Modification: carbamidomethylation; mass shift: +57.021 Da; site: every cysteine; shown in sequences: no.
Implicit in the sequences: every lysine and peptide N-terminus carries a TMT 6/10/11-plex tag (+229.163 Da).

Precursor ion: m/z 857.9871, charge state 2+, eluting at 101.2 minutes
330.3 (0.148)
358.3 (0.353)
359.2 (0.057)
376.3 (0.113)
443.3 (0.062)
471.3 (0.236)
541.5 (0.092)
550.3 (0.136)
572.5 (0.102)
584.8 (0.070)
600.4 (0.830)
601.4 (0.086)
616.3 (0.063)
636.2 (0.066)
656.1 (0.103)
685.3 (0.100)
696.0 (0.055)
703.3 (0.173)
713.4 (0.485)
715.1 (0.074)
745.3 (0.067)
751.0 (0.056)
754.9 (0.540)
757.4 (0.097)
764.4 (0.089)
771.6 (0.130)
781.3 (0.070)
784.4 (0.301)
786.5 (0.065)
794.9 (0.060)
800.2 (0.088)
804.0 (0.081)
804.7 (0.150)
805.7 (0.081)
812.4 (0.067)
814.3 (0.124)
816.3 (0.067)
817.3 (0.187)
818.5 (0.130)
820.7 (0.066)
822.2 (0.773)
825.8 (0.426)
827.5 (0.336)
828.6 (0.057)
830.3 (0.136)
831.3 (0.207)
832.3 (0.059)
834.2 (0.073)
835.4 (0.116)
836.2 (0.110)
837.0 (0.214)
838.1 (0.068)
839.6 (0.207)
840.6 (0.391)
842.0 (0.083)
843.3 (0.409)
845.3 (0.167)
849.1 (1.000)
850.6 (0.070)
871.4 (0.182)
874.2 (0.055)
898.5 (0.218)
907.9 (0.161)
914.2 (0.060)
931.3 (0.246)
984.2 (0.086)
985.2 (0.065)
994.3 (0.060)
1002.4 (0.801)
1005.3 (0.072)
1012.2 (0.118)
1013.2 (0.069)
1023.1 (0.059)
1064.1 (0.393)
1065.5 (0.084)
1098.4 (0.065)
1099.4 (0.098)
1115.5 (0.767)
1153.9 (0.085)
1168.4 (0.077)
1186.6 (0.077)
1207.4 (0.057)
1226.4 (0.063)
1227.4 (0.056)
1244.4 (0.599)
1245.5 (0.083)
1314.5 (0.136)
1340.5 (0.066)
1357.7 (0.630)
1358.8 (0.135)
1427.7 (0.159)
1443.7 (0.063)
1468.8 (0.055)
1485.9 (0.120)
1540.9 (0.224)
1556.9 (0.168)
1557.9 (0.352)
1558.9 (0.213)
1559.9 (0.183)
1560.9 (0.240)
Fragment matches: 616.3 y5; 703.3 y6 +S; 817.3 y7 +N; 931.3 y8 +N; 1002.4 y9 +A; 1115.5 y10 +I; 1244.4 y11 +E; 1357.7 y12 +L; 358.3 b1 +Q; 471.3 b2 +L; 600.4 b3 +E; 713.4 b4 +I; 784.4 b5 +A; 898.5 b6 +N; 1099.4 b8 +NS; 1186.6 b9 +S; 1314.5 b10 +Q; 1427.7 b11 +I; 1540.9 b12 +L; 330.3 a1; 443.3 a2; 572.5 a3; 685.3 a4 or y6-H2O; 849.1 prec-H2O²⁺; 359.2 b1 iso1; 601.4 b3 iso1; 1245.5 y11 iso1; 1358.8 y12 iso1
Possible identities:
#1 QLEIANNSSQILR - 0.99
Mods: only the fixed ones | Chemical formula: C70[13C]4H128N21[15N]O24 | Precursor error: +1.2 ppm | Protein: Intraflagellar transport protein 122 homolog (IFT122, Q9HBG6) | Protein positions: 1124-1136 | Protein's organism: Homo sapiens | Residues whose order the peaks leave open: none

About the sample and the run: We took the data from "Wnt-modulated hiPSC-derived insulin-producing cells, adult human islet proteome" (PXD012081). This sample is of Homo sapiens origin. Sample details: run type: fraction series; material: hiPSC-derived pancreatic endocrine cells and adult pancreatic islets (mixed in TMT pool); extract: basic pH reversed-phase peptide fraction. Proteolysis was carried out with trypsin. Instrument: Orbitrap Fusion, CID. Fragment masses are of low resolution, good to about 0.5 m/z.